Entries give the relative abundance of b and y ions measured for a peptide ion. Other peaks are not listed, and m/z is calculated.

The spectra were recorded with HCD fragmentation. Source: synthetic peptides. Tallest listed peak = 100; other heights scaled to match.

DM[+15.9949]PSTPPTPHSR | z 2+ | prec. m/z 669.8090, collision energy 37
175.119 4 y1
262.151 5 y2
263.070 47 b2
347.685 4 y6^2
396.212 38 y7^2
446.735 3 y8^2
496.263 20 y4
538.778 3 y10^2
597.310 4 y5
694.363 28 y6
791.416 100 y7
892.464 13 y8
979.496 11 y9
1076.548 37 y10

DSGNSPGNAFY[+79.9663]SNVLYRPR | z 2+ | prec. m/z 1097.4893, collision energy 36
175.119 21 y1
203.066 14 b2
260.088 3 b3
272.172 81 y2
374.131 12 b4
428.273 24 y3
461.163 18 b5
591.336 30 y4
697.834 4 y10^2
704.420 41 y5
733.353 17 y11^2
790.375 13 y12^2
803.489 15 y6
867.412 100 y14^2
910.928 14 y15^2
917.532 14 y7
996.460 13 y17^2
1004.564 22 y8
1039.976 48 y18^2
1247.593 23 y9
1394.662 19 y10
1465.699 15 y11
1636.763 4 y13

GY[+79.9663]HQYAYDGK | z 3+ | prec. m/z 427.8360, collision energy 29
147.113 27 y1
204.134 100 y2
319.161 51 y3
438.117 23 b3
482.225 68 y4
553.262 50 y5
566.176 36 b4
729.239 16 b5
800.276 8 b6

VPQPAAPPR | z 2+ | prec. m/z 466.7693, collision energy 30
175.119 2 y1
197.128 8 b2
304.679 11 y6^2
325.187 7 b3
369.224 13 y3
417.235 15 y8^2
440.262 4 y4
511.299 7 y5
608.352 100 y6
736.410 15 y7
833.463 3 y8

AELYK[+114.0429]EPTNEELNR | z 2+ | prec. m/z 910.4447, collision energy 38
175.119 8 y1
201.087 29 b2
314.171 13 b3
402.246 9 y3
531.289 8 y4
774.374 4 y6
875.422 4 y7
972.474 100 y8
1101.517 28 y9
1343.655 16 y10
1506.718 7 y11

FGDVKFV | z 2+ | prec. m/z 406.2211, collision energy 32
118.086 28 y1
205.097 43 b2
265.155 51 y2
320.124 73 b3
393.250 76 y3
492.318 21 y4
547.287 100 b5
607.345 10 y5
664.366 21 y6

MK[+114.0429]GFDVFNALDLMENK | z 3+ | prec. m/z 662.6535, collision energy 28
147.113 7 y1
261.156 17 y2
374.186 9 b2
390.198 11 y3
470.223 5 b7^2
521.239 19 y4
527.245 24 b8^2
562.763 30 b9^2
578.276 3 b4
597.795 4 y10^2
634.323 30 y5
676.819 7 b11^2
693.302 18 b5
749.350 100 y6
792.371 91 b6
862.434 62 y7
933.471 36 y8
939.439 31 b7
1047.514 29 y9
1053.482 7 b8
1124.519 16 b9
1194.582 4 y10

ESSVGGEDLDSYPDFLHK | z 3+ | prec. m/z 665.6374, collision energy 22
147.113 2 y1
217.082 4 b2
284.172 2 y2
304.114 3 b3
378.706 6 y6^2
403.182 2 b4
503.753 1 y8^2
561.267 1 y9^2
617.809 2 y10^2
675.322 5 y11^2
739.844 3 y12^2
756.404 14 y6
768.354 20 y13^2
796.865 100 y14^2
846.399 8 y15^2
889.915 10 y16^2
919.467 2 y7
933.431 1 y17^2
1006.499 2 y8
1121.526 2 y9